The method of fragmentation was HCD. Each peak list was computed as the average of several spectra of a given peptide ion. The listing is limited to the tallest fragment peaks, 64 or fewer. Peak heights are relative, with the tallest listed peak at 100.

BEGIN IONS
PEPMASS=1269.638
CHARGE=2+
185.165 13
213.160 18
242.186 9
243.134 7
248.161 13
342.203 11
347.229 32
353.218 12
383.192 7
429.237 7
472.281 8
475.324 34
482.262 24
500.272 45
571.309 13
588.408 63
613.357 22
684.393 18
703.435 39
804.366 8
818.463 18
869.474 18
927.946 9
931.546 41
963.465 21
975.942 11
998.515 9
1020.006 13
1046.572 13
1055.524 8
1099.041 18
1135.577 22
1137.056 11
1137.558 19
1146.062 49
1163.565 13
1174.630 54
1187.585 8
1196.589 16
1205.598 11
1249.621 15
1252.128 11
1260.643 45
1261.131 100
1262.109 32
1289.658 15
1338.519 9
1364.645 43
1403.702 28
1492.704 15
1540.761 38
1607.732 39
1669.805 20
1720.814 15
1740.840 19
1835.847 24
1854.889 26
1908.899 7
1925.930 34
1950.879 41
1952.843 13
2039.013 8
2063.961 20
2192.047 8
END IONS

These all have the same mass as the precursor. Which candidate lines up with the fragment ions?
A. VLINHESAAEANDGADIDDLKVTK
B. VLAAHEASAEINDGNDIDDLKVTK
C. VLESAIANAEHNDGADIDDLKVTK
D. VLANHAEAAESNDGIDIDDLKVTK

C, peptide VLESAIANAEHNDGADIDDLKVTK. The number of matched b and y ions is 27 for A, 21 for B, 45 for C and 21 for D.

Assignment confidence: very high
Fragment assignments: [(185.165, "a2"), (213.160, "b2"), (242.186, "internal LK"), (243.134, "internal LE"), (248.161, "y2"), (342.203, "b3"), (347.229, "y3"), (429.237, "b4"), (472.281, "a5"), (475.324, "y4"), (482.262, "b5-18"), (500.272, "b5"), (588.408, "y5"), (613.357, "b6"), (684.393, "b7"), (703.435, "y6"), (804.366, "b16^2"), (818.463, "y7"), (869.474, "b9"), (927.946, "y17^2"), (931.546, "y8"), (963.465, "y18^2"), (975.942, "b19^2"), (998.515, "b10"), (1020.006, "y19^2"), (1046.572, "y9"), (1055.524, "y20^2"), (1099.041, "y21^2"), (1135.577, "b11"), (1137.056, "b22-18^2"), (1137.558, "b22-17^2"), (1146.062, "b22^2"), (1163.565, "y22^2"), (1174.630, "y11"), (1187.585, "b23-18^2"), (1196.589, "b23^2"), (1249.621, "b12"), (1260.643, "precursor-18^2"), (1261.131, "precursor-17^2"), (1289.658, "y12"), (1364.645, "b13"), (1403.702, "y13"), (1492.704, "b15"), (1540.761, "y14"), (1607.732, "b16"), (1669.805, "y15"), (1720.814, "b17"), (1740.840, "y16"), (1835.847, "b18"), (1854.889, "y17"), (1908.899, "y18-17"), (1925.930, "y18"), (1950.879, "b19"), (2039.013, "y19"), (2063.961, "b20"), (2192.047, "b21")]